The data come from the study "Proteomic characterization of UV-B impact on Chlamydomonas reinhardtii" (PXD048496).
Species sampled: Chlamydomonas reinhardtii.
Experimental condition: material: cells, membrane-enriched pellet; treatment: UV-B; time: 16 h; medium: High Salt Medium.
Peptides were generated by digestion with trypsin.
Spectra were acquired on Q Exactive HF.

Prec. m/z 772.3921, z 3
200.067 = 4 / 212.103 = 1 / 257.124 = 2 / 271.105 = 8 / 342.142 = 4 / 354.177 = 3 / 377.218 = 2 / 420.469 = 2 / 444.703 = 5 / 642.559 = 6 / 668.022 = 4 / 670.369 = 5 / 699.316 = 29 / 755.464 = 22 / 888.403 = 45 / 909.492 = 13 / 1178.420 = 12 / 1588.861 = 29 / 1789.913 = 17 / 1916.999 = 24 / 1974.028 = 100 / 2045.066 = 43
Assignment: (+27.99)-GGGAAGGAAEPRPSGGKPAAAAGGAAPR
Probability correct: 0.35
Neutral mass: 2314.154 Da
What each peak is:
- b3, 200.067
- internal GGAA, 257.124
- b4, 271.105
- b5, 342.142
- y8, 670.369
- y11, 909.492
- y18, 1588.861
- y22, 1916.999
- y23, 1974.028
- y24, 2045.066